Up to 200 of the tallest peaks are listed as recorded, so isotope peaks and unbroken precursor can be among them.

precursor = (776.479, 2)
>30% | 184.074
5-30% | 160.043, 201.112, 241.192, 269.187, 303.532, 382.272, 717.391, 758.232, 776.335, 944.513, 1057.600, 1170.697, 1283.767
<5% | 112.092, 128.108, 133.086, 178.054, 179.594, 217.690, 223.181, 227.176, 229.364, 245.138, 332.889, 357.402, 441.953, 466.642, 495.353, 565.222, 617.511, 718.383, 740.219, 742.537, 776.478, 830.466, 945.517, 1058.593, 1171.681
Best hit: [+42.0106]-LLILLNLSEVLNR [highly likely, 85%]
Modified residues: acetylation on the N-terminus
Monoisotopic mass: 1550.9396 Da
Cleavages seen: 6 of 12
Protein match: Chemotaxis protein CheW (KB449_14575, A0ABT6THJ0)
Measured neutral mass: 1550.943 Da
Peak assignments:
717.391	y6
830.466	y7
944.513	y8
1057.600	y9
1170.697	y10
1283.767	y11
269.187	b2
382.272	b3
495.353	b4
128.108	a1
241.192	a2
776.478	prec++
945.517	y8 iso1

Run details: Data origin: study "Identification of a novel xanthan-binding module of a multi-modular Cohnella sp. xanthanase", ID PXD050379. Taxonomy: Cohnella sp. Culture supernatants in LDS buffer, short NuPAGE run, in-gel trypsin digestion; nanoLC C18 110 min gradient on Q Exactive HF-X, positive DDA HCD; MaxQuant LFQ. Experimental condition: strain: 56 VKM B-36720; genome: JAZDQE000000000; material: culture supernatant (secretome); extract: in-gel tryptic digest. Proteins were subjected to digestion with trypsin. How were the ions fragmented? By HCD.